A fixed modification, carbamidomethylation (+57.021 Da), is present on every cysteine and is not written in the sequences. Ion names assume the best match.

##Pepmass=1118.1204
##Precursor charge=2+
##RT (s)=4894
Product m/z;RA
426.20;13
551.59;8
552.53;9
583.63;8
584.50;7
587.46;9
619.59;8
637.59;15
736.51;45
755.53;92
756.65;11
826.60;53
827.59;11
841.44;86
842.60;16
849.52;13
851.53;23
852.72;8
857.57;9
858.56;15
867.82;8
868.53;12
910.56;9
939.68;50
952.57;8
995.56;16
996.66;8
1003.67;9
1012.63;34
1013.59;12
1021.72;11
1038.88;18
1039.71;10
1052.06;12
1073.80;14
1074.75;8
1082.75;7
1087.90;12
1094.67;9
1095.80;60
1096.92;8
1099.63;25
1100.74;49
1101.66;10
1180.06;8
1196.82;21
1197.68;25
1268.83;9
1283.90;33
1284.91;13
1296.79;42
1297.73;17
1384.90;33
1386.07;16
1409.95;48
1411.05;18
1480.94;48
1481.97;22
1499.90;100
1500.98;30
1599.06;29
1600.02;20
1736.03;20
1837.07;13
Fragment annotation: 587.46 y5, 755.53 y7 +PA, 826.60 y8 +A, 939.68 y9 +L, 1038.88 y10 +V, 1095.80 y11 +G, 1196.82 y12 +T, 1283.90 y13 +S, 1384.90 y14 +T, 1499.90 y15 +D, 1599.06 y16 +V, 1736.03 y17 +H, 868.53 y17²⁺, 1837.07 y18 +T, 637.59 b6, 736.51 b7 +V, 851.53 b8 +D, 952.57 b9 +T, 1197.68 b12 +STG, 1296.79 b13 +V, 1409.95 b14 +L, 1480.94 b15 +A, 619.59 b6-H2O, 1268.83 a13, 1021.72 y10-NH3 or b10-H2O, 756.65 y7 13C, 827.59 y8 13C, 852.72 b8 13C, 1096.92 y11 13C, 1284.91 y13 13C, 1297.73 b13 13C, 1386.07 y14 13C, 1411.05 b14 13C, 1481.97 b15 13C, 1500.98 y15 13C, 1600.02 y16 13C
Assignment: VLSVTHVDTSTGVLAPAEALVR [0.99]
Mods: none | Chemical formula: C98H167N27O32 | Theoretical neutral mass: 2234.2270 Da | Precursor mass error: -0.4 ppm | Bonds covered: 13 of 21 | Protein: Aminotransferase, class V (MXAN_0256, Q1DFN6) | Residues the ladder does not order: V1-V4, P16-A17, E18-R22

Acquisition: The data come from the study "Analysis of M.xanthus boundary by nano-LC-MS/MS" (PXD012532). Organism(s): Myxococcus xanthus DK 1622. Sample conditions: strain: DK1622; material: colony cells from interaction zone; medium: CTT agar (1.5%); pairing: wild type with wild type (non-boundary); genotype: wild type. Protein digestion was performed with trypsin. Tandem mass spectra were obtained on LTQ Orbitrap Velos by means of CID fragmentation. The fragment scans are low resolution (about ±0.5 m/z).